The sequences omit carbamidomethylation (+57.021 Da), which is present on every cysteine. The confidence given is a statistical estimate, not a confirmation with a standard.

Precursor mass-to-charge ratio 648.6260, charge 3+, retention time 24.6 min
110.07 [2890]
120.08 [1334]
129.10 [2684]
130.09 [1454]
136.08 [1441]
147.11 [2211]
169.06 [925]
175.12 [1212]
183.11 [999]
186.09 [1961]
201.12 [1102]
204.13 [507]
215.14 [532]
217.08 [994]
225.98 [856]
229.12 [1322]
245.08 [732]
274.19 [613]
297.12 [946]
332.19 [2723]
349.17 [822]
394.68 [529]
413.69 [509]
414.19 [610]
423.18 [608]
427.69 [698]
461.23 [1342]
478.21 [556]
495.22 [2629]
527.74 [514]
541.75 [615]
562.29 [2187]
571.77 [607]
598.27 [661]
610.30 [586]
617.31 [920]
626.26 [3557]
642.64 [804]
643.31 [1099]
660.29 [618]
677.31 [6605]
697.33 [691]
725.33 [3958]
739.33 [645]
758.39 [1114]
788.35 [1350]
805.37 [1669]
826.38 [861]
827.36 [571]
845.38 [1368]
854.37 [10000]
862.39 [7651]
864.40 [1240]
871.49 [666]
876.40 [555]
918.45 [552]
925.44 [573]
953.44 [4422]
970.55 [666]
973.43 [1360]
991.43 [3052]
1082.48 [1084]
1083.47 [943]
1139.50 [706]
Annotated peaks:
- 854.37: b7
- 862.39: y8
- 677.31: y6
- 953.44: b8
- 725.33: b6
- 626.26: b5
- 991.43: y9
- 110.07: H immonium
- 332.19: y3
- 129.10: y1-H2O
- 495.22: b4
- 147.11: y1
- 562.29: y5
- 186.09: internal GQ
- 805.37: y7
- 130.09: y1-NH3
- 973.43: y9-H2O
- 461.23: y4
- 229.12: internal VE
- 201.12: internal VE-CO
- 1082.48: b9
- 217.08: a2
- 826.38: a7
- 245.08: b2
- 1139.50: b10
- 427.69: b7++
- 660.29: y6-NH3
- 541.75: b9++
- 423.18: y8-NH3++
- 925.44: a8
Potential peptides: {"DELHMVEVEGQDTEGQK": 0.99}
Modifications: none
Elemental formula: C79H126N22O33S
Calculated mass: 1942.8578 Da
Error: -0.9 ppm
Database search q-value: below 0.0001
Neutral mass: 1942.856 Da
Residues the ladder does not order: D1-E2, L3-H4, G15-Q16

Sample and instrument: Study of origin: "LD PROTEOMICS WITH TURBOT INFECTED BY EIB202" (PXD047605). Sample origin: Scophthalmus maximus. Sample details: material: liver lipid droplets; time: 48 hours post-injection; treatment: PBS injection (control). The proteins had been digested by trypsin. Acquisition details: instrument Q Exactive HF, fragmentation HCD.